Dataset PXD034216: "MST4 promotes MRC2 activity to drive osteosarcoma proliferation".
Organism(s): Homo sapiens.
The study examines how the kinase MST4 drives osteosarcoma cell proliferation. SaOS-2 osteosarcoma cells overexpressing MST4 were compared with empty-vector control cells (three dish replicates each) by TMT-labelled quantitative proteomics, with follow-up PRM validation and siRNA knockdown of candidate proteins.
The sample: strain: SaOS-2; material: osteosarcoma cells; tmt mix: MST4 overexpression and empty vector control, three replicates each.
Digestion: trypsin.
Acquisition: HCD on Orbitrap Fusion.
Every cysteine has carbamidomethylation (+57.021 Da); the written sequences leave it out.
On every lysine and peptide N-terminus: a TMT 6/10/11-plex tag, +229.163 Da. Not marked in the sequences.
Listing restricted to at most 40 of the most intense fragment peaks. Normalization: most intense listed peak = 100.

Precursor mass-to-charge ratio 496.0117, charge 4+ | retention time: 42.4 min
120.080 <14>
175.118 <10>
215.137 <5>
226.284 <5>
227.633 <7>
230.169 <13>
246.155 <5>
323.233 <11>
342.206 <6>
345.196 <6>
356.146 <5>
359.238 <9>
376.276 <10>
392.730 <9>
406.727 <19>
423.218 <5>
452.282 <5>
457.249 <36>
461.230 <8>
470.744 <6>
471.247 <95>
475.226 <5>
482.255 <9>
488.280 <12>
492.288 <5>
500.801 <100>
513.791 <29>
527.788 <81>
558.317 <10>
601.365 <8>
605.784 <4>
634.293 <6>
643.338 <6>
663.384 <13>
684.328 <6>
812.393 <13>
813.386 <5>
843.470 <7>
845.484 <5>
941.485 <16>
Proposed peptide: DHMAQHFNGLLEIAR
Reliability: very strong, 99%
Mods: only the fixed ones
Calculated monoisotopic mass: 1980.0203 Da
Mass error: -1.3 ppm
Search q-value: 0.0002
From protein: Transportin-3 (TNPO3, Q9Y5L0)
Protein positions: 532-546
Measured neutral mass: 1980.018 Da
Fragment assignments: 120.08: F immonium; 175.12: y1; 230.17: cleaved tag; 246.16: y2; 345.20: b1; 359.24: y3; 475.23: b6^2+; 482.26: b2; 488.28: y4; 601.37: y5; 605.78: b8^2+; 634.29: b9^2+; 684.33: b4; 812.39: b5